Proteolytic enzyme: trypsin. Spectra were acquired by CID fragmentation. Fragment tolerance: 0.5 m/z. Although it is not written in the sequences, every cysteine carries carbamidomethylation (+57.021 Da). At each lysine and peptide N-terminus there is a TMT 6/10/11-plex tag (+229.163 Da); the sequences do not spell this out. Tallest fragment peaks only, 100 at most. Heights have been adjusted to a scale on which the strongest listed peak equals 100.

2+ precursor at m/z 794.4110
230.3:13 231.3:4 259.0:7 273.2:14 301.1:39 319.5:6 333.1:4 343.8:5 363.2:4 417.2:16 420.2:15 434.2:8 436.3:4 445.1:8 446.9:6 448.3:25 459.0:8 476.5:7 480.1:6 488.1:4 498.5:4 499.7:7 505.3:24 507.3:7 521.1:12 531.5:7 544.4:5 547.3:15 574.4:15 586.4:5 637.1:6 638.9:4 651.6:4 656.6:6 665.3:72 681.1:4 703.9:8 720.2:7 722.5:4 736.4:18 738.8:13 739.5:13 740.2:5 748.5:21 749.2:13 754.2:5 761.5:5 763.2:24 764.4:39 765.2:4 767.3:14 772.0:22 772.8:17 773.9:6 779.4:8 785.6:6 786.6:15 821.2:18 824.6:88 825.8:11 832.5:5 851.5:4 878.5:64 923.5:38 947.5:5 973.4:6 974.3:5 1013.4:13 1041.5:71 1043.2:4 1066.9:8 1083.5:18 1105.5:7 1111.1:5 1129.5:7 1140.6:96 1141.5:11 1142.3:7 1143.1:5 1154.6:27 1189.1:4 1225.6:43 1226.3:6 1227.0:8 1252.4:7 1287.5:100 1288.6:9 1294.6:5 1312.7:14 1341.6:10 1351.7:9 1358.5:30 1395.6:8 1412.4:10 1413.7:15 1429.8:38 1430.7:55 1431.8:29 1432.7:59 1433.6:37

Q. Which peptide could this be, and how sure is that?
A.
1) AFGCVGGYIASTR - very high, 99%

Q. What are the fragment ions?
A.
mz,ion
273.2,a1
301.1,b1
363.2,y3
417.2,y4-NH3
420.2,a2
434.2,y4
448.3,b2
505.3,b3
547.3,y5
665.3,b4
736.4,a5
764.4,b5
765.2,b5 iso1
767.3,y7
785.6,prec-H2O^2+
824.6,y8
825.8,y8 iso1
878.5,b7
923.5,y9
1041.5,b8
1083.5,y10
1140.6,y11
1141.5,y11 iso1
1154.6,b9
1225.6,b10
1287.5,y12
1288.6,y12 iso1
1294.6,b11-H2O
1312.7,b11
1395.6,b12-H2O
1413.7,b12